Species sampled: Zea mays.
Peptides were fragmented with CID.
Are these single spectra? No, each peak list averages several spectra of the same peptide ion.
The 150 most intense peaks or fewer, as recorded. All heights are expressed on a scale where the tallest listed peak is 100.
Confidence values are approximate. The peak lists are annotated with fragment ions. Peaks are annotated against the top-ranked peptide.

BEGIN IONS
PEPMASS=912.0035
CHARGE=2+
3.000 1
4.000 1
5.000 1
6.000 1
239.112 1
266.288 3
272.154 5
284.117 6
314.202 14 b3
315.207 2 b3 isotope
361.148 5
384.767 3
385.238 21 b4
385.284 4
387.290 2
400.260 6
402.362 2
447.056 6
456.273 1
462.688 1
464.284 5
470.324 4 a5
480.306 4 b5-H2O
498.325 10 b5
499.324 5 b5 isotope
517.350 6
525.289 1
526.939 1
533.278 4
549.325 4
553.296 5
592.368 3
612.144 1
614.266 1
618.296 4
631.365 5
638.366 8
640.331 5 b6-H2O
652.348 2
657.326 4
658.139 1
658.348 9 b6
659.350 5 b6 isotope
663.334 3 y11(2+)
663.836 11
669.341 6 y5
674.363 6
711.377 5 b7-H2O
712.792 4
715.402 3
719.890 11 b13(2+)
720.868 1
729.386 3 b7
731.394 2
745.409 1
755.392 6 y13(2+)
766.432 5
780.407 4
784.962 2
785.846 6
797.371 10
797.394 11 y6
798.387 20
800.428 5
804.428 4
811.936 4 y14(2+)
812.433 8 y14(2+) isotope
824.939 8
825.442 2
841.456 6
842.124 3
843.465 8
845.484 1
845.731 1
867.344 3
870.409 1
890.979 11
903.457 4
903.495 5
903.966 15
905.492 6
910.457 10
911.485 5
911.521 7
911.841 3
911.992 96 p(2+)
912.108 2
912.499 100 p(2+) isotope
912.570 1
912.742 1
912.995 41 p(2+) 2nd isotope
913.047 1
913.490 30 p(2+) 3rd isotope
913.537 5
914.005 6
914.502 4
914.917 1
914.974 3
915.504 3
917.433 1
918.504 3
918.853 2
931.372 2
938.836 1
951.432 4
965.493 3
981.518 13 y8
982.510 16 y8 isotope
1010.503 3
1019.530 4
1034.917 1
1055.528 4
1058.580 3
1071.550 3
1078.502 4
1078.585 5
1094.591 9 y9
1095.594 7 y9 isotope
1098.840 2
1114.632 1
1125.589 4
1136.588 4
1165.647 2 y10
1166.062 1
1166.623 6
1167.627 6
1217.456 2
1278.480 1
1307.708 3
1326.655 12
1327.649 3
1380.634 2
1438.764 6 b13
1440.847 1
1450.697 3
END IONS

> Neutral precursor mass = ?
Neutral mass: 1821.992 Da; formula: (m/z − 1.00728) × 2.

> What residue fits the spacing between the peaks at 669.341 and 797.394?
The gap is 128.053, which matches glutamine (Q), residue mass 128.059.

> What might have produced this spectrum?
TVLALC[+57.0215]AIALQHFHTK (99%)

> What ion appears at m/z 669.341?
The ion y5 gives the peak at m/z 669.341; it corresponds to the last 5 residues (HFHTK), charge 1+.